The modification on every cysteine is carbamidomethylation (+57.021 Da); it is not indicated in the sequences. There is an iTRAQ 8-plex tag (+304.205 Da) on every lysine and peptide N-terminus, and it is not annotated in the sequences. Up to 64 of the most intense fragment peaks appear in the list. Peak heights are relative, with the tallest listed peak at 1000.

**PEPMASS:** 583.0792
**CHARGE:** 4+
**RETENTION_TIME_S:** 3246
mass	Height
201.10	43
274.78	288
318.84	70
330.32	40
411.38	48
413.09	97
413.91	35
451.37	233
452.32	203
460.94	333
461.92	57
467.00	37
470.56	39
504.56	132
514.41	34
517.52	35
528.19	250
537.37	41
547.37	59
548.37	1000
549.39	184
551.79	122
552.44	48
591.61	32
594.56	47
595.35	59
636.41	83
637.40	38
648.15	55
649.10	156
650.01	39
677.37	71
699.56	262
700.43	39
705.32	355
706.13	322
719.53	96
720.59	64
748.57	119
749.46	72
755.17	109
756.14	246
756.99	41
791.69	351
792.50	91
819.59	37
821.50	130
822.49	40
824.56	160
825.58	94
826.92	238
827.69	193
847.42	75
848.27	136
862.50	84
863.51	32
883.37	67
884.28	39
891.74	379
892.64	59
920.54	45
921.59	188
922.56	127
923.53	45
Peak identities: y1 (451.37); y2 (548.37); y2 2+ (274.78); y3 (677.37); y4 (748.57); y5 (819.59); y9 2+ (649.10); y10 2+ (705.32); y11 2+ (755.17); y13 2+ (847.42); b3 (636.41); b5 (821.50); b6 (920.54); b6 2+ (460.94); b10 2+ (699.56); b11 2+ (756.14); b12 2+ (791.69); b13 2+ (826.92); b14 2+ (891.74); b2-H2O (547.37); a2 (537.37); y2 isotope (549.39); b3 isotope (637.40); y4 isotope (749.46); b5 isotope (822.49)
Best match: M[+15.9949]IAGQVLDINLAAEPK plus a sodium ion in place of a proton (+21.982 Da), site not determined
Est. probability: 0.90
Also possible: none in contention
Source protein: Heterogeneous nuclear ribonucleoprotein C (Hnrnpc, G3V9R8)

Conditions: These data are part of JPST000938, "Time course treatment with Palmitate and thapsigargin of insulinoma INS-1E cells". Sample source (organism): Rattus rattus. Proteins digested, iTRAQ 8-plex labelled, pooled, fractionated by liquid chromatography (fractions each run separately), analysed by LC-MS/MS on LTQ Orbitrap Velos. Recorded for this sample: material: INS-1E insulinoma cells; strain: INS-1E. Digestion protease: trypsin. MS2 spectra: CID, acquired on LTQ Orbitrap Velos. Fragment tolerance: 0.5 m/z.